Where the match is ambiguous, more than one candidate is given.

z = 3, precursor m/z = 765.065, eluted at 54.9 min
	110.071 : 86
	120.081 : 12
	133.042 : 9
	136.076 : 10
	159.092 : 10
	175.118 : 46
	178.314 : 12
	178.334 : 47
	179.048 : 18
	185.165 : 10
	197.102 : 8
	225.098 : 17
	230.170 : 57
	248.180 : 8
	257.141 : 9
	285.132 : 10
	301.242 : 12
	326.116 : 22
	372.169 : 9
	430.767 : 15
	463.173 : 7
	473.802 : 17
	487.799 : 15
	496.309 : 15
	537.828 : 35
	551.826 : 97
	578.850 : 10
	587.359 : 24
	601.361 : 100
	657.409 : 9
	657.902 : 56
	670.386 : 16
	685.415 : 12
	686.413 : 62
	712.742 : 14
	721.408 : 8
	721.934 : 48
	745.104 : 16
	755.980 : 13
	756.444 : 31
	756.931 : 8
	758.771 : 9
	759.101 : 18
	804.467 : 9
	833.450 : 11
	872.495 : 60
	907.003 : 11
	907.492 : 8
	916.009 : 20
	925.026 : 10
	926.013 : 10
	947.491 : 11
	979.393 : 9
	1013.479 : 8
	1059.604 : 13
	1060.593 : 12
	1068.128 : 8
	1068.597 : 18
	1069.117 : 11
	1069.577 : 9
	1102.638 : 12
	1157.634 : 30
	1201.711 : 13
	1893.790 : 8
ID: [+229.1629]-K[+229.1629]LNC[+57.0215]QVIGASVDSHFC[+57.0215]
Confidence: very high, 99%
Other contenders: none
Modified residues: a TMT 6/10/11-plex tag on the N-terminus, a TMT 6/10/11-plex tag on K1, carbamidomethylation on C4 and carbamidomethylation on C16; Calculated monoisotopic mass: 2292.1761 Da; Explained intensity: 60%; Cleavages seen: 10 of 15; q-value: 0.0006; Protein: Peroxiredoxin-1 (PRDX1, Q06830); Location: 68-83; Organism: Homo sapiens; Measured neutral mass: 2292.173 Da; Cleavage: one end was not made by the enzyme
Interpreted peaks:
110.071 → immonium H
120.081 → immonium F
133.042 → immonium C(cam)
179.048 → y1
197.102 → int(SH-CO)
225.098 → int(SH)
230.170 → tag ion
257.141 → int(HF-CO)
285.132 → int(HF)
326.116 → y2
372.169 → int(SHF)
463.173 → y3
487.799 → b4^2+
551.826 → b5^2+
601.361 → b6^2+
657.902 → b7^2+
686.413 → b8^2+
721.934 → b9^2+
756.444 → b10-H2O^2+
756.931 → b10-NH3^2+
872.495 → b12^2+
907.003 → b13-H2O^2+
907.492 → b13-NH3^2+
916.009 → b13^2+
979.393 → y9
1102.638 → b5
1201.711 → b6

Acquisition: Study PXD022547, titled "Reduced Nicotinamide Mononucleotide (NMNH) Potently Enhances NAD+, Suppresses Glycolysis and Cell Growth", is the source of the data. Source organism: Homo sapiens. Recorded for this sample: material: cultured cells. The peptides come from proteins digested with trypsin. Fragmentation: HCD; instrument: Orbitrap Fusion Lumos.